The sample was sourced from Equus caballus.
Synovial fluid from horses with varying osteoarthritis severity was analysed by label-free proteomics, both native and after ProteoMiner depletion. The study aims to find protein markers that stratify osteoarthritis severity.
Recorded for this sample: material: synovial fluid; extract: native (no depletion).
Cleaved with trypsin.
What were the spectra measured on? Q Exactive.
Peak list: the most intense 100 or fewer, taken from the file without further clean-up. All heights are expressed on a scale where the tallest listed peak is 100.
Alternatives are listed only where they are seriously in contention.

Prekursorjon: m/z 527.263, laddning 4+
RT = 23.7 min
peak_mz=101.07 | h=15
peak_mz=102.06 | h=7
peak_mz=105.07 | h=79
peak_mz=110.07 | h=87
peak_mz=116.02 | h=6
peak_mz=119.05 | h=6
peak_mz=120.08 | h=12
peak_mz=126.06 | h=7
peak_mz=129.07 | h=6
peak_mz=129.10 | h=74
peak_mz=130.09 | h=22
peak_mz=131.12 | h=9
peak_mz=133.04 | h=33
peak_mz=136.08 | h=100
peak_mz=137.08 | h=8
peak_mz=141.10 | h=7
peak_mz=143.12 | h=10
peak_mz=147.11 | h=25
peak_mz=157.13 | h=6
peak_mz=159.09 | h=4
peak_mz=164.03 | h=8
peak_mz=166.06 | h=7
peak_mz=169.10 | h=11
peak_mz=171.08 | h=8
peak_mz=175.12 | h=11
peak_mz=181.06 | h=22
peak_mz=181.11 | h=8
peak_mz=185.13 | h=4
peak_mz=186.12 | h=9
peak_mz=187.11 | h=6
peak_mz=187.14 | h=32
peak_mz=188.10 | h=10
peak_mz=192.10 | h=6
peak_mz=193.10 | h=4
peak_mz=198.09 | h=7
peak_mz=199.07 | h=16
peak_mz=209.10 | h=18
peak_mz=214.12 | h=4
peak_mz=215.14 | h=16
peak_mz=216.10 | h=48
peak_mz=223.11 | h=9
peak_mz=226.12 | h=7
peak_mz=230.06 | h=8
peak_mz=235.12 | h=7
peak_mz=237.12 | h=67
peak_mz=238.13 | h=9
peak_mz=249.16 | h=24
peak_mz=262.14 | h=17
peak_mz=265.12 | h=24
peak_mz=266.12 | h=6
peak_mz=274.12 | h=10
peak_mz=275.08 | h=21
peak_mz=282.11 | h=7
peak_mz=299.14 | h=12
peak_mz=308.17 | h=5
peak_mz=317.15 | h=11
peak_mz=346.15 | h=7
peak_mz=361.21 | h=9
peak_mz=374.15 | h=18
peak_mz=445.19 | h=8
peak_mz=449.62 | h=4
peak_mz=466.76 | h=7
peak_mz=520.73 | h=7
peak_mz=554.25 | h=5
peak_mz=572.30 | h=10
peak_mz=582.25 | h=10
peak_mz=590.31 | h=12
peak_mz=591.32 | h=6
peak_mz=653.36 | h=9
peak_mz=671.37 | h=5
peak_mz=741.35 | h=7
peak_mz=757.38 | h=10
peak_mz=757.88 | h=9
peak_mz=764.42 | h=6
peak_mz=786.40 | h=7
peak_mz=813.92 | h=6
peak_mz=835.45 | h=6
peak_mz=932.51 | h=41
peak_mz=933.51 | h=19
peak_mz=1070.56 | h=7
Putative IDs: {"SQTYIC[+57.0215]NVAHPASSTKVDK": "very strong"}
Calculated monoisotopic mass: 2105.0212 Da
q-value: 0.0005
Observed mass: 2105.023 Da
Order not shown by the fragments: S1-Q2, C6-H10, S13-K16
Interpreted peaks:
imm. Q 101.07
imm. H 110.07
y1-H2O 129.10
y1-NH3 130.09
imm. C(cam) 133.04
imm. Y 136.08
imm. Y iso1 137.08
y1 147.11
y3²⁺ 181.11
a2 188.10
b2-H2O 198.09
b2-NH3 199.07
b2 216.10
y2 262.14
b3-H2O 299.14
VAH internal 308.17
b3 317.15
y3 361.21
C[+57.0215]NV internal 374.15
C[+57.0215]NVA internal 445.19
y9²⁺ 466.76
PASSTK internal 572.30
y14²⁺ 757.38
y14²⁺ iso1 757.88
y7 764.42
y15²⁺ 813.92
y8 835.45
y9 932.51
y9 iso1 933.51